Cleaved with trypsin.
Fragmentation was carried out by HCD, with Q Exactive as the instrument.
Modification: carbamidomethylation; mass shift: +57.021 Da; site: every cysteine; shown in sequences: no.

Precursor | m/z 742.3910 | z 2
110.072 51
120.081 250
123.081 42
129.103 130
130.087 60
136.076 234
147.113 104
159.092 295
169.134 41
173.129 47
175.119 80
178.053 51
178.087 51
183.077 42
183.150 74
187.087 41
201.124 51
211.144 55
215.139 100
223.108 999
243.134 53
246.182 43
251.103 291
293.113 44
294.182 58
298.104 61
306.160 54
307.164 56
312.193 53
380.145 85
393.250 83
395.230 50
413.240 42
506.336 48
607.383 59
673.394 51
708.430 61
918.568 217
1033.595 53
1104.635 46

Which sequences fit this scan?
SYEADPLTTLFVK (very strong)

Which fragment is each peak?
* 120.081 = F immonium
* 129.103 = y1-H2O
* 130.087 = y1-NH3
* 136.076 = Y immonium
* 147.113 = y1
* 183.150 = internal PL-CO
* 211.144 = internal PL
* 215.139 = internal LT
* 223.108 = a2
* 246.182 = y2
* 251.103 = b2
* 293.113 = internal YE
* 294.182 = internal PLT-H2O
* 312.193 = internal PLT
* 380.145 = b3
* 393.250 = y3
* 413.240 = internal PLTT
* 506.336 = y4
* 607.383 = y5
* 673.394 = internal PLTTLF
* 708.430 = y6
* 918.568 = y8
* 1033.595 = y9
* 1104.635 = y10

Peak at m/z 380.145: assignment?
That's b3 at m/z 380.145, in other words the first 3 residues (SYE), charge 1+.

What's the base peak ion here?
At m/z 223.108 the ion is a2, which denotes the first 2 residues (SY), charge 1+, minus CO.

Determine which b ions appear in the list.
b2 and b3.

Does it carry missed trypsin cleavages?
Missed sites: 0.